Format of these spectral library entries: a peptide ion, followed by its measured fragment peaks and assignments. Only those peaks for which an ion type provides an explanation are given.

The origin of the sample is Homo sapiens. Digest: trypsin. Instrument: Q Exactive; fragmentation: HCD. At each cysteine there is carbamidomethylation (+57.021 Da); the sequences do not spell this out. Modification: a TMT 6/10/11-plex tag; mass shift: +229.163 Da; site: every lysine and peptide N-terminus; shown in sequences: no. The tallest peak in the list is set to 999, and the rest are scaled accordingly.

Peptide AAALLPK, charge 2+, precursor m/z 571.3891
230.170	581	intact tag
256.165	19	internal-AAL
273.212	114	a1
301.207	240	b1
344.250	61	a2
372.244	240	b2
376.275	168	y1
395.265	11	internal-ALLP
415.287	47	a3
443.281	447	b3
473.328	999	y2
528.369	70	a4
556.366	602	b4
586.414	130	y3
641.455	47	a5
669.450	364	b5
699.498	53	y4
770.536	58	y5
841.571	53	y6
Assignment confidence: 99%